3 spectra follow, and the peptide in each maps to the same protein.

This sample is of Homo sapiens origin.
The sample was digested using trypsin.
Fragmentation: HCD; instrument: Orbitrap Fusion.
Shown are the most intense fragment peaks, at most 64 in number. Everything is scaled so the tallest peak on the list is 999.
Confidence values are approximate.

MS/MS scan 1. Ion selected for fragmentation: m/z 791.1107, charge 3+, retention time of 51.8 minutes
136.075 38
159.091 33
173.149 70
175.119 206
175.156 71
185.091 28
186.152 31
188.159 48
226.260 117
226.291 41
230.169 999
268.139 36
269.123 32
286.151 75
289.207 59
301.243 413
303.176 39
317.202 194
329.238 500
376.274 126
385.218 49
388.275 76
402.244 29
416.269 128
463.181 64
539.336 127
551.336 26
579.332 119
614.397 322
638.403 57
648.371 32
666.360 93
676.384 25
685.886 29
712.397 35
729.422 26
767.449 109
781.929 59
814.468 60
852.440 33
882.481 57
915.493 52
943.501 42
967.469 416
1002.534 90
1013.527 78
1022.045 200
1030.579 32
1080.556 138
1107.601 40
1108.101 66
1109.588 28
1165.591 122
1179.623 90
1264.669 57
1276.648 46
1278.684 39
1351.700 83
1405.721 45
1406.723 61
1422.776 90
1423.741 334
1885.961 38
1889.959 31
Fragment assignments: 136.075 immonium Y, 230.169 cleaved tag, 301.243 a(1), 329.238 b(1), 376.274 y(1), 463.181 PSYD internal, 539.336 y(2), 638.403 y(3), 676.384 b(4), 685.886 y(7)++, 767.449 y(4), 814.468 PLK[+229.1629]MD internal, 882.481 y(5), 1013.527 y(6), 1022.045 y(13)++
Peptide matches:
1. [+229.1629]-VPSYDPLK[+229.1629]MDEVYK[+229.1629] - 0.98

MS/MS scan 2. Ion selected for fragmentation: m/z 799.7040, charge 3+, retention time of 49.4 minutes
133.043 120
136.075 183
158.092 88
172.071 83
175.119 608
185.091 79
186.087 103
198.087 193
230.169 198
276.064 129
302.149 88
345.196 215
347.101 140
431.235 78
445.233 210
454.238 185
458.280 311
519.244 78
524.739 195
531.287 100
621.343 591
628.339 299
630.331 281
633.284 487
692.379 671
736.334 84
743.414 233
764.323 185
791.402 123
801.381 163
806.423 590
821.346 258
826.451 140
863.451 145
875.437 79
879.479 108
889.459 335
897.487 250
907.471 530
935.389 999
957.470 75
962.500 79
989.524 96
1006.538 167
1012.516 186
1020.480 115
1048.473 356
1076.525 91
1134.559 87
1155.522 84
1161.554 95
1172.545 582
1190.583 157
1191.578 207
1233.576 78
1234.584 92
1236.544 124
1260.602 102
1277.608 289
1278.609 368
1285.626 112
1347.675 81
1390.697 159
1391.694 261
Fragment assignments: 133.043 immonium C(cam), 158.092 y(1)-NH3, 175.119 y(1), 230.169 cleaved tag, 347.101 C[+57.0215]DA internal, 519.244 b(2), 630.331 y(5), 633.284 b(3), 736.334 a(4), 743.414 y(6), 764.323 b(4), 821.346 b(5), 826.451 y(7)-CH4SO, 897.487 y(8)-CH4SO, 935.389 b(6), 1012.516 y(9)-CH4SO, 1020.480 a(7), 1048.473 b(7), 1161.554 b(8), 1172.545 y(10)-CH4SO, 1236.544 y(10), 1285.626 y(11)-CH4SO
Peptide matches:
1. [+229.1629]-EC[+57.0215]NMGNLIC[+57.0215]DAM[+15.9949]INNNLR - 0.99

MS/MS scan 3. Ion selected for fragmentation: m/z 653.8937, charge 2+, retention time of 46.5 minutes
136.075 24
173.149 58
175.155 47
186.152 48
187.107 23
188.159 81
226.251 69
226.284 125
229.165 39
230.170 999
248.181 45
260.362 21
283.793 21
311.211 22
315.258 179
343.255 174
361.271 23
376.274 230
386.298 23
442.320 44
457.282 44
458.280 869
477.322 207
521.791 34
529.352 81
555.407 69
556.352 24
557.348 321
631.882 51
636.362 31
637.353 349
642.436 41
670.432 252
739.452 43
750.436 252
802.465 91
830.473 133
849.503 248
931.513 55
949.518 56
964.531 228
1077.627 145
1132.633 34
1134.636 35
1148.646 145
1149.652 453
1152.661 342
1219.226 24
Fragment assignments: 230.170 cleaved tag, 315.258 a(1), 343.255 b(1), 376.274 y(1), 458.280 b(2), 477.322 y(2), 529.352 a(3), 557.348 b(3), 637.353 y(3), 642.436 a(4), 670.432 b(4), 750.436 y(4), 849.503 y(5), 931.513 b(6), 964.531 y(6)
Peptide matches:
1. [+229.1629]-LDVLC[+57.0215]TK[+229.1629] - 0.99

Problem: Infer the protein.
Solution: 5'-nucleotidase (NT5E, P21589).

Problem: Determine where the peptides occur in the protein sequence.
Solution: ECNMGNLICDAMINNNLR (357-374), LDVLCTK (472-478), VPSYDPLKMDEVYK (481-494).

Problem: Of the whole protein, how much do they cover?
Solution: 39 of 574 residues covered (7%).